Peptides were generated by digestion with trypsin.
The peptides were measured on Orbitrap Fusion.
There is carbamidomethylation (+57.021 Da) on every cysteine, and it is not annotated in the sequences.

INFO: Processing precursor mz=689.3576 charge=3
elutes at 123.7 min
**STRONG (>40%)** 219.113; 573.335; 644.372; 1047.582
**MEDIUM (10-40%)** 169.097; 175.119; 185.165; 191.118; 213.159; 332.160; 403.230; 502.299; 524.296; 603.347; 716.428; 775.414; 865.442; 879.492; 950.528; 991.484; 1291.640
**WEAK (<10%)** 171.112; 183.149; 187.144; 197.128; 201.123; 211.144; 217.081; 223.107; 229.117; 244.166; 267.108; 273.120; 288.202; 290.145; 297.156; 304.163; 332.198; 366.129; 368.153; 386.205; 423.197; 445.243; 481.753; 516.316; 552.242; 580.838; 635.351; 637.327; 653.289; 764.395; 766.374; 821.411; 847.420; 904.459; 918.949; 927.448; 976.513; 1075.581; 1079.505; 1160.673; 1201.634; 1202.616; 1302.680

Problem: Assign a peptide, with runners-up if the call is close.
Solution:
- VLGEVHETPLSEMAAVLDR [99%]

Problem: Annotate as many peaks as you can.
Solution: 644.372: y6 | 573.335: y5 | 185.165: a2 | 175.119: y1 | 775.414: y7 | 502.299: y4 | 403.230: y3 | 865.442: b8 | 991.484: y9 | 213.159: b2 | 1291.640: b12 | 1075.581: b10 | 217.081: internal-SE | 1201.634: y11 | 386.205: y3-NH3 | 927.448: y17++ | 904.459: y8 | 637.327: b12-H2O++ | 183.149: internal-PL-CO | 764.395: b7 | 290.145: y2 | 201.123: internal-LS | 211.144: internal-PL | 171.112: internal-LG | 273.120: y2-NH3 | 918.949: y17-NH3++ | 267.108: internal-HE | 423.197: internal-GEVH | 847.420: b8-H2O | 481.753: b9++ | 229.117: internal-EV | 1302.680: y12 | 635.351: b6
Likely co-fragmented peptide: AFLPAYLSLVER (2+, m/z 689.89): 219.113: b2 | 304.163: y2 | 332.198: b3 | 516.316: y4 | 603.347: y5 | 716.428: y6 | 879.492: y7 | 950.528: y8 | 1047.582: y9 | 1160.673: y10